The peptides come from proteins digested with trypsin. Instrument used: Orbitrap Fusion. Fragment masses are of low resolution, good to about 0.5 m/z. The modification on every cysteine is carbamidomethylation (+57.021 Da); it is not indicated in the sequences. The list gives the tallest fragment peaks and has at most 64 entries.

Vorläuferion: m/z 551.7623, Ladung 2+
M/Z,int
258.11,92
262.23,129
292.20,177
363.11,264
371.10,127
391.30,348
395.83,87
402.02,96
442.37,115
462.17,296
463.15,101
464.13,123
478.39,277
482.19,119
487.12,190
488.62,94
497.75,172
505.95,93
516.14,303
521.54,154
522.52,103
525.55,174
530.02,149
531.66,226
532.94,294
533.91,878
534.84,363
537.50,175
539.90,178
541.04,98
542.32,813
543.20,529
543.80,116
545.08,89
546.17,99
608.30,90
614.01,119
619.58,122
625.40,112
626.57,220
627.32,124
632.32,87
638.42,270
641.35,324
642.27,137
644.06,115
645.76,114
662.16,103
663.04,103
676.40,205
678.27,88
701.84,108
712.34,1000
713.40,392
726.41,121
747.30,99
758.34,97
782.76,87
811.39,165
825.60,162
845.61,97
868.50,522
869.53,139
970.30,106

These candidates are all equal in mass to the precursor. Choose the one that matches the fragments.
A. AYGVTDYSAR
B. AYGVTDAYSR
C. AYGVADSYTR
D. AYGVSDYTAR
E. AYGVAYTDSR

E

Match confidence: high, 99%
Fragment annotation:
ion	m/z
y2+	262.23
y4+	478.39
y5+	641.35
y6+	712.34
y7+	811.39
y8+	868.50
y9++	516.14
b3+	292.20
b4+	391.30
b6+	625.40
b7+	726.41
p-H2O++	542.32
y5+ isotope	642.27
y6+ isotope	713.40
y8+ isotope	869.53